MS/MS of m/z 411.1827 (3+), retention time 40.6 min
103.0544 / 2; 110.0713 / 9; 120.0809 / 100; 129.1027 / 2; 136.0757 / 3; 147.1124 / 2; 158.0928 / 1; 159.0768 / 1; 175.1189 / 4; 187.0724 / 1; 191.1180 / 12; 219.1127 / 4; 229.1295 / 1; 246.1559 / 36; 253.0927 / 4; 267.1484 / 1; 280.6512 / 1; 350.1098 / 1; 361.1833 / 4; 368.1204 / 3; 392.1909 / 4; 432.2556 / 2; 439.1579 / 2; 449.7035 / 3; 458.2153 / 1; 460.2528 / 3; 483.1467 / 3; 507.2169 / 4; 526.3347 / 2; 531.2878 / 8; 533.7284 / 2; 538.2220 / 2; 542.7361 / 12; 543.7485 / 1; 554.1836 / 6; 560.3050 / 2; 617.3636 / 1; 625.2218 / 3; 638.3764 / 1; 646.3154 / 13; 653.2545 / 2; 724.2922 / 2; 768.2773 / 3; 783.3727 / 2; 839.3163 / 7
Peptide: FADDHDAVDAR
Confidence: 99%
Alternatives: none
PTMs: none
Chemical formula: C51H74N16O20
Monoisotopic mass: 1230.5265 Da
Mass error: -0.2 ppm
Intensity explained: 83%
Cleavages seen: 10 of 10
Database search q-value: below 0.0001
Measured neutral mass: 1230.526 Da
What each peak is: 110.07 = imm H; 120.08 = imm F; 158.09 = y1-NH3; 159.08 = int. AD-CO; 175.12 = y1; 187.07 = int. AD; 191.12 = a2; 219.11 = b2; 229.13 = y2-NH3; 246.16 = y2; 253.09 = int. DH; 361.18 = y3; 368.12 = int. DDH; 392.19 = y7++; 439.16 = int. ADDH; 449.70 = y8++; 460.25 = y4; 483.15 = int. DDHD; 507.22 = y9++; 531.29 = y5; 533.73 = y10-H2O++; 542.74 = y10++; 646.32 = y6; 783.37 = y7

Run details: The digestion used trypsin. Fragmentation was carried out by HCD, with Orbitrap Exploris 480 as the instrument.